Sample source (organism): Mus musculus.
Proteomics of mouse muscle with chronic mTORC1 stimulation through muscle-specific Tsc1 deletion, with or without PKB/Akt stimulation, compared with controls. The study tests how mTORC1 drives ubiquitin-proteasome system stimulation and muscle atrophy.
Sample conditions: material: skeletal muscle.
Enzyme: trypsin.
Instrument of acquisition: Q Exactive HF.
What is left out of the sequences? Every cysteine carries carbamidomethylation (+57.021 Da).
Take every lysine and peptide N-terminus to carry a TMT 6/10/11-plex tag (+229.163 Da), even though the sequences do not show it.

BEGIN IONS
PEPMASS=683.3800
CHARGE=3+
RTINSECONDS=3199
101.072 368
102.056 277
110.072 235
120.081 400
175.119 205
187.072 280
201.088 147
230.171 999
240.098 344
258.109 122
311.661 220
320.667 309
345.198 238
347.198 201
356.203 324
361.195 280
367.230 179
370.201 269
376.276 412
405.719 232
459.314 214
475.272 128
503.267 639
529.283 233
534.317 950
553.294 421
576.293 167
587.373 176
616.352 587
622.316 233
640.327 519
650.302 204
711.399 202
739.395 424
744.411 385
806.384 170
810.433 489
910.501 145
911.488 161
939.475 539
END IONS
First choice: DSAIQQQVANLQM(ox)K
P(correct): 0.90
Could also be: n/a
Mods: oxidation on M13 | Formula: C81[13C]8H152N22[15N]2O28S | Precursor error: +2.1 ppm | Matched intensity: 32% | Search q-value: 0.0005 | From protein: Cytoplasmic dynein 1 heavy chain 1 (Dync1h1, Q9JHU4) | Residues: 1227-1240 | Residues the ladder does not order: S2-A3, Q6-V8, A9-M13
Annotated peaks: 101.072 imm. Q | 230.171 cleaved tag | 345.198 b1 | 376.276 y1 | 459.314 y2-CH4SO | 475.272 y6++ | 503.267 b3 | 587.373 y3-CH4SO | 616.352 b4 | 744.411 b5